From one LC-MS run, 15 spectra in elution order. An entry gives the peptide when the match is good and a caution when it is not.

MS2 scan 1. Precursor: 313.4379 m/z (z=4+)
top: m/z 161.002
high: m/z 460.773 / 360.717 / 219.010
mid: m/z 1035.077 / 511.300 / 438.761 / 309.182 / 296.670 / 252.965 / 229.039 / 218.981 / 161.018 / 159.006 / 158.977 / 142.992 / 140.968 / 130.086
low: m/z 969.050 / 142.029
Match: KTTTVKFNRR (90%)
Error: -2.4 ppm | Cleavages seen: 4 of 9 | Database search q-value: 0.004 | Species: Homo sapiens
Peaks accounted for: 296.670 [y4++], 309.182 [precursor-NH3++++], 360.717 [y5++], 460.773 [y7++], 511.300 [y8++]

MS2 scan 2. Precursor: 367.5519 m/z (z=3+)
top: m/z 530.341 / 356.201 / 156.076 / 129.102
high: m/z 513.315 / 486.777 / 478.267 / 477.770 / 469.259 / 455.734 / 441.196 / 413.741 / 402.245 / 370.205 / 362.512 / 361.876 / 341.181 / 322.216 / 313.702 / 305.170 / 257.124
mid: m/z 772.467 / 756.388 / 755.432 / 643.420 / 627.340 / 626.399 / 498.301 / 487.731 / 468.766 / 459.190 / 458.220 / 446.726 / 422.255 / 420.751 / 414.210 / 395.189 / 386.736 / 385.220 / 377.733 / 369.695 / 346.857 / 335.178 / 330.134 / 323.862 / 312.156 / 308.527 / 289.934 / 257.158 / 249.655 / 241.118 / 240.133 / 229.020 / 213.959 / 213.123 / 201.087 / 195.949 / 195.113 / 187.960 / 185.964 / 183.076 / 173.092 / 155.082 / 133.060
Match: KEAEIKRIN (99%)
Error: -1.0 ppm | Cleavages seen: 7 of 8 | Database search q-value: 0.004
Peaks accounted for: 133.060 [y1+], 173.092 [internal-EA-CO], 183.076 [internal-EA-H2O], 201.087 [internal-EA], 240.133 [b2-H2O+], 241.118 [b2-NH3+], 257.158 [y4-NH3++], 312.156 [b3-NH3+], 313.702 [y5-NH3++], 322.216 [y5++], 361.876 [precursor-NH3+++], 377.733 [y6-H2O++], 385.220 [y3-NH3+], 386.736 [y6++], 402.245 [y3+], 413.741 [y7-NH3++], 422.255 [y7++], 441.196 [b4-NH3+], 458.220 [b4+], 477.770 [y8-H2O++], 478.267 [y8-NH3++], 486.777 [y8++], 513.315 [y4-NH3+], 530.341 [y4+], 626.399 [y5-NH3+], 643.420 [y5+], 755.432 [y6-NH3+], 772.467 [y6+]

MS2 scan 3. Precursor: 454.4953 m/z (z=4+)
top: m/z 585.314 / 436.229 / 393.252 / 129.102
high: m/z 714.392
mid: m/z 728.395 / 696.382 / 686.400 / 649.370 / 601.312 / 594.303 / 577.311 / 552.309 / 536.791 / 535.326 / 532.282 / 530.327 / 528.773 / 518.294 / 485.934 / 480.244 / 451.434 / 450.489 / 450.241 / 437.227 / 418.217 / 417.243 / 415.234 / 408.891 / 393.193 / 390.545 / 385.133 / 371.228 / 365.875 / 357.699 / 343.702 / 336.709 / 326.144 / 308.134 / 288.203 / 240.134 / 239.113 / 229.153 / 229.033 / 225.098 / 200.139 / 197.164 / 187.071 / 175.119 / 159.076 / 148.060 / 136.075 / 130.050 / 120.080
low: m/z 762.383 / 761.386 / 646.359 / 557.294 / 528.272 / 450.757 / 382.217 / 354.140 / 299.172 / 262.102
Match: KLEEKNRELEEELR (90%)
Error: -0.7 ppm | Cleavages seen: 5 of 13 | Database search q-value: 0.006 | Species: Homo sapiens
Peaks accounted for: 175.119 [y1+], 288.203 [y2+], 371.228 [b3+], 417.243 [y3+], 450.241 [precursor-NH3++++], 450.489 [precursor-NH3++++ 13C], 528.272 [y4-H2O+], 528.773 [y8-NH3++], 594.303 [y9++]

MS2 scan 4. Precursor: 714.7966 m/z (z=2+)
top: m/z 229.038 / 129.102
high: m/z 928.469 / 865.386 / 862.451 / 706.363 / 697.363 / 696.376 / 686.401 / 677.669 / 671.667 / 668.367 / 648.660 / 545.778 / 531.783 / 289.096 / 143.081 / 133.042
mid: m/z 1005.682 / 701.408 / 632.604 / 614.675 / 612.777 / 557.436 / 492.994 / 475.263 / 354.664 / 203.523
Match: unknown

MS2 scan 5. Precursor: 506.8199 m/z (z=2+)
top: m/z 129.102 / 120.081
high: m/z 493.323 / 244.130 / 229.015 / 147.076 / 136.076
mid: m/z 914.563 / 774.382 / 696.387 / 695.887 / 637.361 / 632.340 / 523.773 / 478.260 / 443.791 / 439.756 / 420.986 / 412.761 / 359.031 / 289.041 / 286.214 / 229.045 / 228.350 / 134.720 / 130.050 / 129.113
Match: unknown

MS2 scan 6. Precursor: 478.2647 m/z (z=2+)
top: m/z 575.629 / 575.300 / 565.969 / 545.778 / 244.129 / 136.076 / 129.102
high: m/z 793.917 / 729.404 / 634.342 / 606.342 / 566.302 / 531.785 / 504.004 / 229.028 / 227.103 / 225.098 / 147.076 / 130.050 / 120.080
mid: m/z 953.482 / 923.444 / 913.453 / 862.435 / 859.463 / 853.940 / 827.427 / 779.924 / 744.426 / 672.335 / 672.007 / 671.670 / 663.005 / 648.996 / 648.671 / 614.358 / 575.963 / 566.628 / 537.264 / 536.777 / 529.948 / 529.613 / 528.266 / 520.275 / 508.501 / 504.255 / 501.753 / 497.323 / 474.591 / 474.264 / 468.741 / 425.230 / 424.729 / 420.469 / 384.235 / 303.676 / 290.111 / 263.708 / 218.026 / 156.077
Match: no reliable match

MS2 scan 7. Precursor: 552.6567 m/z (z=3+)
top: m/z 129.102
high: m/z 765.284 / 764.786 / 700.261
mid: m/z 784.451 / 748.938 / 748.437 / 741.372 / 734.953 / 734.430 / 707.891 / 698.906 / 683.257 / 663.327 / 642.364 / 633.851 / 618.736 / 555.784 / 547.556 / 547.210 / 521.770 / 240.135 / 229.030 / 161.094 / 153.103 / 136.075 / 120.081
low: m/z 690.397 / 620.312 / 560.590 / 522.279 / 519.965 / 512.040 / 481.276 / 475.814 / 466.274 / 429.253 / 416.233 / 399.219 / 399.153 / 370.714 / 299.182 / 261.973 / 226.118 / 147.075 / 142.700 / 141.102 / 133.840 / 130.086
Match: KISTQNRRALDLVAA (90%)
Error: +0.3 ppm | Cleavages seen: 4 of 14 | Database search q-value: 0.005 | Species: Homo sapiens
Peaks accounted for: 161.094 [y2+], 633.851 [b11-NH3++], 642.364 [b11++], 690.397 [b12-NH3++], 698.906 [b12++], 707.891 [y13++], 748.437 [b13++], 748.938 [b13++ 13C]

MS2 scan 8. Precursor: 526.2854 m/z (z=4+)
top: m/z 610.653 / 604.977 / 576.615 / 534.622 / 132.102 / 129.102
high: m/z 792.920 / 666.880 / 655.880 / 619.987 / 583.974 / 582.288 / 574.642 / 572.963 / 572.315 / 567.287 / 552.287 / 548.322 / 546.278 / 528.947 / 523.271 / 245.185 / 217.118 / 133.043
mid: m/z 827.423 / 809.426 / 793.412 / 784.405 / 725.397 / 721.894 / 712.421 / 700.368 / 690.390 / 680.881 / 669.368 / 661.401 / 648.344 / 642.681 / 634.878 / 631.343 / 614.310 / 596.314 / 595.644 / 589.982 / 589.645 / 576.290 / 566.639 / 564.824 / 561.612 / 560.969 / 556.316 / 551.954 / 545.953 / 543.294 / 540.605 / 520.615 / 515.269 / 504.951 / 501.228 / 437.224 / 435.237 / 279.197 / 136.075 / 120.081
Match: KRIERAVEEKAC(+57.02)NC(+57.02)LLL (90%)
Error: -0.5 ppm | Cleavages seen: 6 of 16 | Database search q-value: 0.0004 | Species: Homo sapiens
Peaks accounted for: 132.102 [y1+], 133.043 [immonium C(cam)], 245.185 [y2+], 528.947 [b13+++], 556.316 [b9++], 582.288 [b14+++], 619.987 [b15+++], 655.880 [b11++], 784.405 [b13-NH3++], 792.920 [b13++]

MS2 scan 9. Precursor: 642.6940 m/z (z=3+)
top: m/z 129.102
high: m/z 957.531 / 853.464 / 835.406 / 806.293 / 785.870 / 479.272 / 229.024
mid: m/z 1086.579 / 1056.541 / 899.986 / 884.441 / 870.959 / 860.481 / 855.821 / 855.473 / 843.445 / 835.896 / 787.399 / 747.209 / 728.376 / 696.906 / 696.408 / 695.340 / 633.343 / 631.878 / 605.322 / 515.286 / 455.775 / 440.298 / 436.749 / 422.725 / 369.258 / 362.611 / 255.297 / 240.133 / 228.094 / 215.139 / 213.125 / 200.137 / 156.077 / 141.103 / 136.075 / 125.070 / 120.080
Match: KASFLPPVEKPDLSELR (15%); LAEVSTRLSPLTAPC(+57.02)IVV (10%); something else (75%)
Different peptides fit this precursor.
Peaks accounted for (best match): 120.080 [immonium F], 200.137 [b2+], 479.272 [y8++], 633.343 [y11-NH3++], 855.473 [y15-NH3++], 957.531 [y8+], 1086.579 [y9+]

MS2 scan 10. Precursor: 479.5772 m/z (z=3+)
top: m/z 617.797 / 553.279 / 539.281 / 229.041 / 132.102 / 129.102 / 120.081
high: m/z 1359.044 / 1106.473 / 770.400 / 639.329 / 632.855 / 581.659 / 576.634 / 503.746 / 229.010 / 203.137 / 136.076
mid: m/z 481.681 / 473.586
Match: KGELC(+57.02)RDFVEAL (90%)
Error: -2.2 ppm | Cleavages seen: 4 of 11 | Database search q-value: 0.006 | Species: Homo sapiens
Peaks accounted for: 120.081 [immonium F], 132.102 [y1+], 203.137 [y2+], 503.746 [b8++], 553.279 [b9++], 617.797 [b10++]

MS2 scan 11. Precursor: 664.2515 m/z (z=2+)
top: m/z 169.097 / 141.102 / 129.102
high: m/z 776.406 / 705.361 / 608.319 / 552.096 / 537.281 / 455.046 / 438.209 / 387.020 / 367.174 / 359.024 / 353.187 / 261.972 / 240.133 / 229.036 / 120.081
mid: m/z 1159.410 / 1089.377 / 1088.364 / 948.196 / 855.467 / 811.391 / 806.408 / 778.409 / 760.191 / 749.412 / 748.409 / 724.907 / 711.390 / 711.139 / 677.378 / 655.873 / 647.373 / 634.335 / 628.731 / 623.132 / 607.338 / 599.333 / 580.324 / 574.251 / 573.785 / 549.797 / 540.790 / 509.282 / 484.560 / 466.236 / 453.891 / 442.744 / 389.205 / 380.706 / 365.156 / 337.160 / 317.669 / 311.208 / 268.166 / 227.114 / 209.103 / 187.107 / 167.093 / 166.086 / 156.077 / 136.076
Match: unidentified

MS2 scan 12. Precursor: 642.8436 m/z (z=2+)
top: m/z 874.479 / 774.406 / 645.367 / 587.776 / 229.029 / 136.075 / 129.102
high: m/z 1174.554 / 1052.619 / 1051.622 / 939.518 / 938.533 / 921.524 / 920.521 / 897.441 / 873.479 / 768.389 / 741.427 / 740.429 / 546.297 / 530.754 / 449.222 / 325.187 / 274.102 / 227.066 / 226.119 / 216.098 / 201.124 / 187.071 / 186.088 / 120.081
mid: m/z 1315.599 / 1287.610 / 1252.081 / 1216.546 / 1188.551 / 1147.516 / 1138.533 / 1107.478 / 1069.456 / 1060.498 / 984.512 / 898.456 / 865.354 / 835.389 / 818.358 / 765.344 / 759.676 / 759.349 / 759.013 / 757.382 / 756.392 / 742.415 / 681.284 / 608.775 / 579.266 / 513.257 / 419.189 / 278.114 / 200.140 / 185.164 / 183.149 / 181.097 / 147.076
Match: unassigned

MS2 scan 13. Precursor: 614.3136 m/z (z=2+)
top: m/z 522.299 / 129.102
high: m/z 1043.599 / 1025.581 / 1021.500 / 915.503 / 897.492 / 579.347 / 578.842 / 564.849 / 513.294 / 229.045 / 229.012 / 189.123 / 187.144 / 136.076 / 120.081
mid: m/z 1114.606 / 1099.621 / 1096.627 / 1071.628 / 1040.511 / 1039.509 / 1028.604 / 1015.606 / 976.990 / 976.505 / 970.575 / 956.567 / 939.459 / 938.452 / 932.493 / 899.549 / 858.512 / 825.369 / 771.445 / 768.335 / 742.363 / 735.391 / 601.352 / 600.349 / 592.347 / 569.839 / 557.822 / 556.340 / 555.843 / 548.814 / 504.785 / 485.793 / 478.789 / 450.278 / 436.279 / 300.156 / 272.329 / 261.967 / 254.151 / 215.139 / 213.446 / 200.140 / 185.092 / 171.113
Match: KFQC(+57.02)GFGLTIG (90%)
Error: +0.7 ppm | Cleavages seen: 3 of 10 | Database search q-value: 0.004 | Species: Homo sapiens
Peaks accounted for: 120.081 [immonium F], 171.113 [y2-H2O+], 189.123 [y2+], 825.369 [b7+], 938.452 [b8+], 939.459 [b8+ 13C], 1039.509 [b9+], 1040.511 [b9+ 13C]

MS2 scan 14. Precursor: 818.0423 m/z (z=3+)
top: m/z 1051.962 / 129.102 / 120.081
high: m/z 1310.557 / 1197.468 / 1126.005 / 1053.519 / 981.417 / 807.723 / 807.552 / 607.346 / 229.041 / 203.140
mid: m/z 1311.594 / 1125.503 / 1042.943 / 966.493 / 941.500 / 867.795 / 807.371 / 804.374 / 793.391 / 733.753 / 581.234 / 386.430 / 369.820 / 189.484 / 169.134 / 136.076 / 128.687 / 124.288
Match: KSSDASAC(+57.02)SSSEISDSFVKEFLA (60%); something else (40%)
Peaks accounted for: 120.081 [immonium F], 203.140 [y2+], 607.346 [y5+], 1051.962 [b20++], 1125.503 [b21++], 1197.468 [b12+], 1310.557 [b13+]

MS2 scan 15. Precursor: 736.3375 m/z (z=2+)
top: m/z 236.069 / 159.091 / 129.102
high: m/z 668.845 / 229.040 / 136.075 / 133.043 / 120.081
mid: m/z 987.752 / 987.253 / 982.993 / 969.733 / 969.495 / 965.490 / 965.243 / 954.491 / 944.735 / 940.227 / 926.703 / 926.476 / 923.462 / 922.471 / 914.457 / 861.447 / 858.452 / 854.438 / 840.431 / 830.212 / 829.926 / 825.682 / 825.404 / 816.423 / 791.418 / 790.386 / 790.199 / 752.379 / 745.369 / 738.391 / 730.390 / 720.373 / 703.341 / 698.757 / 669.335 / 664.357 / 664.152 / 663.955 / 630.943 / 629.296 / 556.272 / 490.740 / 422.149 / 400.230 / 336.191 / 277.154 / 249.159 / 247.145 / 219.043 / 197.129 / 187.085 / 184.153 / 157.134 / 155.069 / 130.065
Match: (+42.01)-GDVKNFLYAWC(+57.02)G (90%)
Error: +0.2 ppm | Cleavages seen: 5 of 11 | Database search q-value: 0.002 | Species: Homo sapiens
Peaks accounted for: 120.081 [immonium F], 133.043 [immonium C(cam)], 136.075 [immonium Y], 159.091 [immonium W], 236.069 [y2+], 422.149 [y3+], 556.272 [b5+], 703.341 [b6+], 816.423 [b7+]

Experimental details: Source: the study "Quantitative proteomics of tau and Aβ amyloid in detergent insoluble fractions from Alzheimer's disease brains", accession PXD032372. Origin (species): Homo sapiens. Recorded for this sample: material: frontal cortex; clinical group: Alzheimer's disease. Proteins were digested with Lys-N. Mass spectrometer Orbitrap Eclipse, fragmentation HCD.